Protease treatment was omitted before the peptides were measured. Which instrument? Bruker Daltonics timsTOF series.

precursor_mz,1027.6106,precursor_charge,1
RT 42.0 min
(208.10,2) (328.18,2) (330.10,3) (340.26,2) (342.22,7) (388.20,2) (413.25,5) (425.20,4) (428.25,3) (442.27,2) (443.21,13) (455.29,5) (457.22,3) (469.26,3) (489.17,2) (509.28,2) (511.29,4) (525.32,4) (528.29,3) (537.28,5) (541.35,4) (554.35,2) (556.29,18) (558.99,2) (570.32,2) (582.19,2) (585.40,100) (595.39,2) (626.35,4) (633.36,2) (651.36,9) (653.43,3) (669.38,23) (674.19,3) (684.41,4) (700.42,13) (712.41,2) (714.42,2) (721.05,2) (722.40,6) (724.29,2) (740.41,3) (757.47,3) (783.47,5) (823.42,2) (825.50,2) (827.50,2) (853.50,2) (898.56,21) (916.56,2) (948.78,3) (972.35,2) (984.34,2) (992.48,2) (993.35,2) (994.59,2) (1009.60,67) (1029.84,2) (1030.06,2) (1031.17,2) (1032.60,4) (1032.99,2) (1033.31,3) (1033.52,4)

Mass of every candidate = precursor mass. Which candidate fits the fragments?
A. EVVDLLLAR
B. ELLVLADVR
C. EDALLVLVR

Best fit: A

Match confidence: 0.98
Interpreted peaks: {"585.40": "y5", "1009.60": "parent-18", "669.38": "b6", "898.56": "y8", "556.29": "b5", "700.42": "y6", "443.21": "b4", "651.36": "b6-18", "455.29": "y4-17", "425.20": "b4-18", "528.29": "a5", "825.50": "a8", "328.18": "b3", "853.50": "b8", "340.26": "internal LLL"}